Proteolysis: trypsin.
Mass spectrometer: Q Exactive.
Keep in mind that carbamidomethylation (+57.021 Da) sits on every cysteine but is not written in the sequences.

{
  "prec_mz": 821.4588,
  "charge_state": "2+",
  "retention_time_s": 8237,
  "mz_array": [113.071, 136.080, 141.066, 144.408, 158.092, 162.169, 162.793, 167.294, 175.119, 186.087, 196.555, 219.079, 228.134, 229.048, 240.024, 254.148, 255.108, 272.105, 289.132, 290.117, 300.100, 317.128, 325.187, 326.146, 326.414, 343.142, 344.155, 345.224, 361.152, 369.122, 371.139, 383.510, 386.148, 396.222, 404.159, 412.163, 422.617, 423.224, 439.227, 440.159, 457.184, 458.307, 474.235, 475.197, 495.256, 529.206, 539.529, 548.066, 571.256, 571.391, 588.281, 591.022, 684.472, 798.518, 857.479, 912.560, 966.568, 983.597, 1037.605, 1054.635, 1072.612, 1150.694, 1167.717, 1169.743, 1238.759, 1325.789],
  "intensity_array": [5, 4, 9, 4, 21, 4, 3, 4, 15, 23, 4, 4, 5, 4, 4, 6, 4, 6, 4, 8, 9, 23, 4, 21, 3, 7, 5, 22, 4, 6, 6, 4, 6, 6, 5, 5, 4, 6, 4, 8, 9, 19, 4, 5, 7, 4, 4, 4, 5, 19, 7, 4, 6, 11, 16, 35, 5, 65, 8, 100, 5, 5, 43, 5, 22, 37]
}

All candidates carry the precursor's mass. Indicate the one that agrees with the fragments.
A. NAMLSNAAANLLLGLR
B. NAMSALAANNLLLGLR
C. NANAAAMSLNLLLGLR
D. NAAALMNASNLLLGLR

B, i.e. NAMSALAANNLLLGLR. b and y ions that find a matching peak: 9 for A, 17 for B, 7 for C and 7 for D.

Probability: 99%
Annotated peaks: y(1) at 175.119, y(3) at 345.224, y(4) at 458.307, y(5) at 571.391, y(6) at 684.472, y(7) at 798.518, y(8) at 912.560, y(9) at 983.597, y(10) at 1054.635, y(11) at 1167.717, y(12) at 1238.759, y(13) at 1325.789, b(2) at 186.087, b(3) at 317.128, b(4) at 404.159, b(5) at 475.197, b(6) at 588.281, y(9)-NH3 at 966.568, y(10)-NH3 at 1037.605, y(11)-NH3 at 1150.694, b(3)-NH3 at 300.100, b(4)-H2O at 386.148, b(5)-H2O at 457.184, b(6)-NH3 at 571.256, a(2) at 158.092, a(3) at 289.132, MS internal at 219.079, NL internal at 228.134, AMS-H2O internal at 272.105, AMS internal at 290.117, AMSA internal at 361.152